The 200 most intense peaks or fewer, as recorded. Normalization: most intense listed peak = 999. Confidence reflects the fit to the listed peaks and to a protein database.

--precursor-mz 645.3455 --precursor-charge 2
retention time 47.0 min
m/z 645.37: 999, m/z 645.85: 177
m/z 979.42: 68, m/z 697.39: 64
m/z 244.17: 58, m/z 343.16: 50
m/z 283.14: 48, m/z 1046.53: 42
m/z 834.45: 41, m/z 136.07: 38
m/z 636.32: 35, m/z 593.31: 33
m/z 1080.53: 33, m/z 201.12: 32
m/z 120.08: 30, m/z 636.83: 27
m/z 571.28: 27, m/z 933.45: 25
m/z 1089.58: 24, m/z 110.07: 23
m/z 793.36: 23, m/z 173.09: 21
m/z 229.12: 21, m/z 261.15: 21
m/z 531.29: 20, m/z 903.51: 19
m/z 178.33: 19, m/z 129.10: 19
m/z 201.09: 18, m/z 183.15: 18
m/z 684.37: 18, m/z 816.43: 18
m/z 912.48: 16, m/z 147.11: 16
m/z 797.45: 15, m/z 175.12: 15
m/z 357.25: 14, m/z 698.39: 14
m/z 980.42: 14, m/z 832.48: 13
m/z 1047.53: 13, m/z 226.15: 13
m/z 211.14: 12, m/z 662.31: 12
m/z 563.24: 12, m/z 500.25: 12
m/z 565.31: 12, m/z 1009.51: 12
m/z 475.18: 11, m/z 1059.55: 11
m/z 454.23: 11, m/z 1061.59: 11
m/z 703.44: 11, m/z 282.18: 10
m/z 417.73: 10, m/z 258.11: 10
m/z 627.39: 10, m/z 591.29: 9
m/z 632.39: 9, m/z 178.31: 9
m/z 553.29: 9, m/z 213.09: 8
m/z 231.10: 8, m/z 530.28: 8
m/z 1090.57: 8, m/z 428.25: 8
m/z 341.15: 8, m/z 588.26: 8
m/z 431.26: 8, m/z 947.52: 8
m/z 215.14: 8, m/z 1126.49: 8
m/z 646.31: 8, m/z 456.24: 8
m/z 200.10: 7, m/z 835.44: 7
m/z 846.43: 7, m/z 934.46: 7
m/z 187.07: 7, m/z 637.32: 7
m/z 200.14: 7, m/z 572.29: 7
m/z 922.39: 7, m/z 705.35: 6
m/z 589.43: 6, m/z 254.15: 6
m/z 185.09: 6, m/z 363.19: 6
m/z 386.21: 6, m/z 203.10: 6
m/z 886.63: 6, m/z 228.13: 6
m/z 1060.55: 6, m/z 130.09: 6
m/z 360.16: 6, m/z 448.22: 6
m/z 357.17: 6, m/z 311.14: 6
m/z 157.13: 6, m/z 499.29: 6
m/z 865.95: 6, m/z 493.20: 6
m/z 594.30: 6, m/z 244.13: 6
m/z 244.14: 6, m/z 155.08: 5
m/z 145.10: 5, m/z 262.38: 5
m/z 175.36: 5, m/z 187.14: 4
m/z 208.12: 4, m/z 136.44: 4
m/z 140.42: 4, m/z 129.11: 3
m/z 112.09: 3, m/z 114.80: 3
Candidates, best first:
1. DINIHPNELPK 0.99
Mods: none | Chemical formula: C57H92N16O18 | Matched intensity: 21% | Cleavages seen: 7 of 10 | Precursor neutral mass: 1288.676 Da | Residues the ladder does not order: D1-I2, P6-E8
Ion assignments: 110.07 is H immonium | 129.10 is y(1)-H2O | 130.09 is y(1)-NH3 | 147.11 is y(1) | 201.12 is a(2) | 226.15 is y(2)-H2O | 229.12 is b(2) | 244.17 is y(2) | 341.15 is int PNE | 343.16 is b(3) | 357.25 is y(3) | 417.73 is y(7)²⁺ | 428.25 is a(4) | 456.24 is b(4) | 531.29 is y(9)²⁺ | 565.31 is a(5) | 593.31 is b(5) | 697.39 is y(6) | 698.39 is y(6) M+1 | 816.43 is y(7)-H2O | 834.45 is y(7) | 933.45 is b(8) | 934.46 is b(8) M+1 | 947.52 is y(8) | 1046.53 is b(9) | 1047.53 is b(9) M+1 | 1061.59 is y(9)

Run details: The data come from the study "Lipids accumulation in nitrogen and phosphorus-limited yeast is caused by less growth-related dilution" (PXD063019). The study covers Yarrowia lipolytica and Rhodotorula toruloides. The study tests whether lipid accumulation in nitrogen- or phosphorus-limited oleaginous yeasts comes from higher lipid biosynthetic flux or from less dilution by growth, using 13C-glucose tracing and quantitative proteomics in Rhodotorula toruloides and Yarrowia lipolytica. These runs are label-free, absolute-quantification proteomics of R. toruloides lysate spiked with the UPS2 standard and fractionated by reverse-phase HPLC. Sample details: strain: IFO0880; material: cells; method: label-free data-dependent acquisition, Orbitrap Fusion Lumos. Digestion: trypsin. The data were collected using HCD fragmentation.